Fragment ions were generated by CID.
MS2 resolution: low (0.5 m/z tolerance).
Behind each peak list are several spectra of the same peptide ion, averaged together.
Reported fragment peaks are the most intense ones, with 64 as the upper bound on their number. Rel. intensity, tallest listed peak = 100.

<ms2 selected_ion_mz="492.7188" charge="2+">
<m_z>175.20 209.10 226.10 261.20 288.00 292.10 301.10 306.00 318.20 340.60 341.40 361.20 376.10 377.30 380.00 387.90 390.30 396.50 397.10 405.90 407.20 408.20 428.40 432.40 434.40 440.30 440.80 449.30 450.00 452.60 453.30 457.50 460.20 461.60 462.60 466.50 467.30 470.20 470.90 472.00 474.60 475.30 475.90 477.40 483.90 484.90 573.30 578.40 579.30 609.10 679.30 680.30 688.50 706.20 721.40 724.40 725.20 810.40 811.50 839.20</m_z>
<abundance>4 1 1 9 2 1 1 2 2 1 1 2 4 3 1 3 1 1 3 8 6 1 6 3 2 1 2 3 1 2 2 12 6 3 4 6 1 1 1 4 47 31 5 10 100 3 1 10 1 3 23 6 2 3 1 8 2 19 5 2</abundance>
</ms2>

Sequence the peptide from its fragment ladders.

The 2+ precursor at m/z 492.7188 corresponds to a neutral mass of 983.423 Da.

The y-ion series, read from the C-terminus, with a start of 19.018 (water plus a proton):
y2 261.20: +242.18 = a gap consistent with E + L/I, or K/Q + N
y3 376.10: +114.90 = D
y4 477.40: +101.30 = T
y5 578.40: +101.00 = T
y6 679.30: +100.90 = T
y7 810.40: +131.10 = M
Spacing between the final y ion and MH+: 174.03 = a gap consistent with A + C, or S + S

b series, N-terminal end first, starting from the mass of a proton (1.007):
b2 175.20: +174.19 = a gap consistent with A + C, or S + S
b4 407.20: +232.00 = a gap consistent with C + E, or M + T
b6 609.10: +201.90 = a gap consistent with A + M, or C + V, or D + S, or T + T
b7 724.40: +115.30 = D
Beyond the last b ion, up to the whole peptide (MH+, less water): 242.02 = a gap consistent with E + L/I, or K/Q + N

The steps fix [174.19 Da]MTTTD[242.18 Da], where a mass stands for residues that they leave open.

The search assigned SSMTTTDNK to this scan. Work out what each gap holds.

SS weighs 174.064, for the gap of 174.19.
NK weighs 242.138, for the gap of 242.18.
Total: 983.423 Da calculated, 983.423 Da from the precursor.

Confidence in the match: very high, 99%
Peak labels: y2 (261.20); y3 (376.10); y4 (477.40); y5 (578.40); y6 (679.30); y7 (810.40); y7^2 (405.90); y8^2 (449.30); b2 (175.20); b4 (407.20); b6 (609.10); b7 (724.40); y4-NH3 (460.20); b3-H2O (288.00); b7-H2O (706.20); prec-H2O^2 (483.90); b4 iso1 (408.20); y5 iso1 (579.30); y6 iso1 (680.30); y7 iso1 (811.50)